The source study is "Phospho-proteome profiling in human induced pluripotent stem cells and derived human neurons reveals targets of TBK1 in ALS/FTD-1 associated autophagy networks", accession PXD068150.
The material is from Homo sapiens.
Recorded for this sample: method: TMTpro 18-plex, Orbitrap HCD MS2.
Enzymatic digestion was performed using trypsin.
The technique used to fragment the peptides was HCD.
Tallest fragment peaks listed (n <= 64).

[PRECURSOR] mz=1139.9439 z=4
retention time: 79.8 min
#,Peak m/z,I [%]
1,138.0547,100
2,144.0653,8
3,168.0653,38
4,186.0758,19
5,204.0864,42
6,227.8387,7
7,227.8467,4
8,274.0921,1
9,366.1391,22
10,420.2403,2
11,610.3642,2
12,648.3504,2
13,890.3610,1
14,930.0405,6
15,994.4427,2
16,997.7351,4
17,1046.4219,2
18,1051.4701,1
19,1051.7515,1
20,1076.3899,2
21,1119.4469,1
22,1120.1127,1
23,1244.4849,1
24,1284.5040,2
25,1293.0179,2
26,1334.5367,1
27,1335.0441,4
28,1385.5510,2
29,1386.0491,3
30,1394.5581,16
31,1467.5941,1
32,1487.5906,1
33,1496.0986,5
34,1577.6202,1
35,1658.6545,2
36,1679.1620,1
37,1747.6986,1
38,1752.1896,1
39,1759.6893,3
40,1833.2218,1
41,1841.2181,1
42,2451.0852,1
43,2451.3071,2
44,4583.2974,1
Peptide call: [TMTpro]-DVEC[Carbamidomethyl]GEGHFC[Carbamidomethyl]HDN[Glycan:HexNAc5Hex5Fuc1]QTC[Carbamidomethyl]C[Carbamidomethyl]R
Match confidence: 0.90
PTMs: a TMTpro tag on the N-terminus, carbamidomethylation on C4, carbamidomethylation on C10, an N-glycan of composition HexNAc5Hex5Fuc1 on N13, carbamidomethylation on C16 and carbamidomethylation on C17; Molecular formula: C171[13C]7H279N37[15N]2O91S4; Precursor mass error: +0.1 ppm; Matched intensity: 85%; Bonds covered: 5 of 17; Protein: Progranulin (GRN, P28799); Species: Homo sapiens; Measured neutral mass: 4555.746 Da; Order not fixed by the main ion series: V2-E3, C4-E6, H8-D12, N13-R18
Fragment annotation: oxonium HexNAc fragment at 138.0547; oxonium HexNAc fragment at 144.0653; oxonium HexNAc-2H2O at 168.0653; oxonium HexNAc-H2O at 186.0758; oxonium HexNAc at 204.0864; oxonium HexHexNAc at 366.1391; b1 at 420.2403; b3 at 648.3504; Y1+++ at 930.0405; b6 at 994.4427; Y2+++ at 997.7351; Y2+Fuc+++ at 1046.4219; b7 at 1051.4701; Y3+++ at 1051.7515; Y0++ at 1293.0179; Y1++ at 1394.5581; Y1+Fuc++ at 1467.5941; Y2++ at 1496.0986; b12 at 1747.6986